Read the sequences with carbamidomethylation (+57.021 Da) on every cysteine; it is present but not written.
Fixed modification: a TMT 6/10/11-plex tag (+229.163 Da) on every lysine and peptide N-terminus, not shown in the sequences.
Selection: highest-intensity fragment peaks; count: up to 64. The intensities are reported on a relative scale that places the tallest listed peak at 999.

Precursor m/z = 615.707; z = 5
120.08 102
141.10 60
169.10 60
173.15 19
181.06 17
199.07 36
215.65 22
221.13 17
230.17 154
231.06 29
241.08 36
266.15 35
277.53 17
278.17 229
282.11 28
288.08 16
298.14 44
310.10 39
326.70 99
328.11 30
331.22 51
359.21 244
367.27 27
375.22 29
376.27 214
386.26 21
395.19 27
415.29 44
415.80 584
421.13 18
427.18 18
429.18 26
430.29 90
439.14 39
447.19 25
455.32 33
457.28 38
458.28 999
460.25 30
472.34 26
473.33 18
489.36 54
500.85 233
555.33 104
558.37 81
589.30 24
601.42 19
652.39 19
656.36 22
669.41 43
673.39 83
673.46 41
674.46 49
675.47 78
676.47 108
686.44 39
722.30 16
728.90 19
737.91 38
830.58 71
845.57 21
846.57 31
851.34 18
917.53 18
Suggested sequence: EVPPPPAEES(+79.97)EEEDDDGLPKK
Chance of being right: 0.99
Calculated mass: 3073.4989 Da
Matched intensity: 70%
Bond coverage: 13 of 20
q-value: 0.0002
Precursor neutral mass: 3073.499 Da
Order not fixed by the main ion series: P5-A7, E8-E12
Interpreted peaks:
m/z 376.27: y_1 +K
m/z 367.27: y_2++ +K
m/z 830.58: y_3 +P
m/z 415.80: y_3++
m/z 277.53: y_3+++
m/z 472.34: y_4++ +L
m/z 500.85: y_5++ +G
m/z 558.37: y_6++ +D
m/z 673.39: y_8++ +DD
m/z 737.91: y_9++ +E
m/z 359.21: b_1 +E
m/z 458.28: b_2 +V
m/z 555.33: b_3 +P
m/z 652.39: b_4 +P
m/z 917.53: b_7 +PPA
m/z 728.90: y_9-H2O++
m/z 331.22: a_1
m/z 430.29: a_2
m/z 141.10: int PA-CO
m/z 169.10: int PA
m/z 231.06: int DD
m/z 266.15: int PPA
m/z 288.08: int DDG
m/z 298.14: int PAE
m/z 395.19: int PPAE
m/z 427.18: int PAEE
m/z 455.32: int PK
m/z 460.25: int PPPPA
m/z 589.30: int PPPPAE
m/z 230.17: tag ion

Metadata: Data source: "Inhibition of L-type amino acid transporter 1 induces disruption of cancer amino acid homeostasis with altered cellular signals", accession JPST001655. Biological source: Homo sapiens. Conditions of this sample: material: biliary tract cancer cells; strain: KKU-100; time: 15 min; extract: Fe(III)-IMAC phosphopeptide enrichment. The sample was digested using trypsin. Which instrument? Q Exactive.